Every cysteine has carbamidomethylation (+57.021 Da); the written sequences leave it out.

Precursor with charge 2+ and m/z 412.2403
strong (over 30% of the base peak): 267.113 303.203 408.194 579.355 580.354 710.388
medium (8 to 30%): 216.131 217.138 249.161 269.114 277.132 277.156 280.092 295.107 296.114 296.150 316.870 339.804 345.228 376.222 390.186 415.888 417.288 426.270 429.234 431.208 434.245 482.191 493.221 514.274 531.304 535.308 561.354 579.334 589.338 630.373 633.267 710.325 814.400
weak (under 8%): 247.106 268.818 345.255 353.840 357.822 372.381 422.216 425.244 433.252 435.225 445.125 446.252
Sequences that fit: {"LMYIVGK": "90%"}
Mods: none | Molecular formula: C39H66N8O9S | Monoisotopic mass: 822.4673 Da | Matched intensity: 33% | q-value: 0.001 | Protein: Uncharacterized protein (CCNA_00425, A0A0H3C3P6) | Organism: Caulobacter vibrioides | Observed mass: 822.466 Da
Explained peaks:
- y3 +VGK, 303.203
- y5 +YI, 579.355
- y6 +M, 710.388
- b3 +LMY, 408.194
- b3-H2O, 390.186
- a2, 217.138
- internal-YIV, 376.222

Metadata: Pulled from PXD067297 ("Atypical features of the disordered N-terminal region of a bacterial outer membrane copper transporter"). Biological source: Caulobacter vibrioides NA1000. The sample: strain: NA1000; medium: PYE. Digestion protease: trypsin. Instrument used: timsTOF Pro.